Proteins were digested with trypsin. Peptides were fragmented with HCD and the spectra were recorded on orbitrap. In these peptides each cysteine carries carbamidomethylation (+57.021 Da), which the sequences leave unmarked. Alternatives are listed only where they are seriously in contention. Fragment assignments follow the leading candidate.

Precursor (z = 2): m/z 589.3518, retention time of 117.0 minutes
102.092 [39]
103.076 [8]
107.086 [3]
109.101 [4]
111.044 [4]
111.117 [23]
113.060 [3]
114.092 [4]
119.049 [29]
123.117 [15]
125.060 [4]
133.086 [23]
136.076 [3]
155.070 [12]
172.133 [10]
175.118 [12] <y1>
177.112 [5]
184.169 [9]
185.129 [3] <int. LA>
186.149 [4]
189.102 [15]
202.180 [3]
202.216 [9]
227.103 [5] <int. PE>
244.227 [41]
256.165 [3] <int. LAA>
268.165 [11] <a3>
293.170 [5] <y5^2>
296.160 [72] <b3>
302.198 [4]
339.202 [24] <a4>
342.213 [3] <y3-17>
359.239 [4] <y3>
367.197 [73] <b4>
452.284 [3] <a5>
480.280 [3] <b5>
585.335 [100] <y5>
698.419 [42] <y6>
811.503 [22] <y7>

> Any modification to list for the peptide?
Yes, it bears cyclisation to pyroglutamate on the N-terminus.

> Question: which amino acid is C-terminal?
Arginine, written R.

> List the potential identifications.
1. (pyro)-QLAALLPELAR, 99%

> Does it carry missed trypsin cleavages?
Zero.

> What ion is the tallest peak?
At m/z 585.335 the ion is y5, which denotes the last 5 residues (PELAR), charge 1+.